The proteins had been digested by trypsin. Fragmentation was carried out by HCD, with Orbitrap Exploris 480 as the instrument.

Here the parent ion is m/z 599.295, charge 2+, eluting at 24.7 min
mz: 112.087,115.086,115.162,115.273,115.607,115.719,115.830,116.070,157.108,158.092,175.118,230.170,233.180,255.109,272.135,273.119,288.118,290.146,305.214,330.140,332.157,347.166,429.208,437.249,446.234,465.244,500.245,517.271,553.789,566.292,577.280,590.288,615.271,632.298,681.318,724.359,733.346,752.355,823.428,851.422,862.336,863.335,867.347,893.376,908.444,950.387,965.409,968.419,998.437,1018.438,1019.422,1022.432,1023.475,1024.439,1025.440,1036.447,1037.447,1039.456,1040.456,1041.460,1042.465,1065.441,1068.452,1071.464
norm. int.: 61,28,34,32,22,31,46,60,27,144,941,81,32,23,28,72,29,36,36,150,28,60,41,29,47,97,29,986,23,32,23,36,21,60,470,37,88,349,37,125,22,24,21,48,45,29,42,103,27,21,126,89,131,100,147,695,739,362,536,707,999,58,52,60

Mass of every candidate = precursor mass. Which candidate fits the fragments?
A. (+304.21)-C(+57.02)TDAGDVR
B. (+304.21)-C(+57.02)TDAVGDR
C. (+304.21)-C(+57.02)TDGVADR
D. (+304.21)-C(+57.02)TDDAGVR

Answer: B
A count of matched b and y ions gives 10 for A, 14 for B, 10 for C and 8 for D.

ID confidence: confident, 99%
Identified fragments: 112.087 (immonium R-NH3) | 157.108 (y1-H2O) | 158.092 (y1-NH3) | 175.118 (y1) | 272.135 (y2-H2O) | 273.119 (y2-NH3) | 288.118 (int. TDA) | 290.146 (y2) | 305.214 (intact tag) | 330.140 (y3-NH3) | 347.166 (y3) | 429.208 (y4-NH3) | 437.249 (a1) | 446.234 (y4) | 465.244 (b1) | 500.245 (y5-NH3) | 517.271 (y5) | 566.292 (b2) | 590.288 (p-H2O^2) | 615.271 (y6-NH3) | 632.298 (y6) | 681.318 (b3) | 724.359 (a4) | 733.346 (y7) | 752.355 (b4) | 823.428 (a5) | 851.422 (b5) | 908.444 (b6) | 1023.475 (b7)